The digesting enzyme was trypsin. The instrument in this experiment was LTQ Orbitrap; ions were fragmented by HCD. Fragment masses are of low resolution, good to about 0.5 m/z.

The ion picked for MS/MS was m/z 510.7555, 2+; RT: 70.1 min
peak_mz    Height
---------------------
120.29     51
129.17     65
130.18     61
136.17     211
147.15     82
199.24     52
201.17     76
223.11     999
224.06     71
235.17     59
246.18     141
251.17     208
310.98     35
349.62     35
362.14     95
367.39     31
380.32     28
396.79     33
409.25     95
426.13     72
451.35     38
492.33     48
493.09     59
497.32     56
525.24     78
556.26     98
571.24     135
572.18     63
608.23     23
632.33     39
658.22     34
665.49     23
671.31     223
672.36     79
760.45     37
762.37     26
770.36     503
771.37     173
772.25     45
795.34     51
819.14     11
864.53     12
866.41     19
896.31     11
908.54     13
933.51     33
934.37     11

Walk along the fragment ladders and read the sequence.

The neutral mass is 1019.496 Da for the 2+ precursor at m/z 510.7555.

y series, C-terminal residue first, counted from water plus a proton (19.018):
y1 147.15: +128.13 = K/Q
y2 246.18: +99.03 = V
y3 409.25: +163.07 = Y
y4 556.26: +147.01 = F
y5 671.31: +115.05 = D
y6 770.36: +99.05 = V
y7 933.51: +163.15 = Y
Delta mass, final y ion to intact peptide (MH+): 86.99 = S

The sequence assigned to this spectrum is SYVDFYVK, and its computed mass is 1019.496 Da. The masses do not tell K from Q, so that choice is not read from the ladders.

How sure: very strong
Annotation: {"223.11": "a2+", "770.36": "y6+", "671.31": "y5+", "136.17": "immonium Y", "251.17": "b2+", "771.37": "y6+ 13C", "246.18": "y2+", "556.26": "y4+", "409.25": "y3+", "147.15": "y1+", "672.36": "y5+ 13C", "129.17": "y1-H2O+", "933.51": "y7+", "934.37": "y7+ 13C"}